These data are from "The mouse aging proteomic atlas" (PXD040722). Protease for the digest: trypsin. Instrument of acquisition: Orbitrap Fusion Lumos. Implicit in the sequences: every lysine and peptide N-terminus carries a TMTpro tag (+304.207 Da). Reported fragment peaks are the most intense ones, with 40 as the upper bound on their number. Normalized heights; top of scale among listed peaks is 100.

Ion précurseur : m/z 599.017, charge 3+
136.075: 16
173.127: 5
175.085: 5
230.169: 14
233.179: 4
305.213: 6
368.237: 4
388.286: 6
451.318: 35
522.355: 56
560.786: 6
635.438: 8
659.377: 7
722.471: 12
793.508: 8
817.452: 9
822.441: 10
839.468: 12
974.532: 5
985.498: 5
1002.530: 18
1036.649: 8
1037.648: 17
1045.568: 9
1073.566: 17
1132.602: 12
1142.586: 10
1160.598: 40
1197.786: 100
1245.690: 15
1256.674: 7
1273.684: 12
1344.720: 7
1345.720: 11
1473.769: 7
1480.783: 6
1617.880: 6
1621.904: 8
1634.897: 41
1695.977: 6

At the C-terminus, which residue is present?
Lysine, K.

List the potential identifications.
RNTYYASIAK
How sure: 0.99
Not ruled out: none in contention

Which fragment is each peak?
451.318 [y1] | 522.355 [y2] | 635.438 [y3] | 722.471 [y4] | 793.508 [y5] | 839.468 [b4] | 1002.530 [b5] | 1073.566 [b6] | 1160.598 [b7] | 1273.684 [b8] | 1344.720 [b9] | 659.377 [b3-NH3] | 822.441 [b4-NH3] | 985.498 [b5-NH3] | 1142.586 [b7-H2O] | 974.532 [a5] | 1045.568 [a6] | 1132.602 [a7] | 1245.690 [a8] | 136.075 [Y immonium] | 305.213 [whole tag]

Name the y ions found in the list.
y1, y2, y3, y4 and y5.

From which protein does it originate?
Medium-chain specific acyl-CoA dehydrogenase, mitochondrial (Acadm, P45952), residues 349 to 358.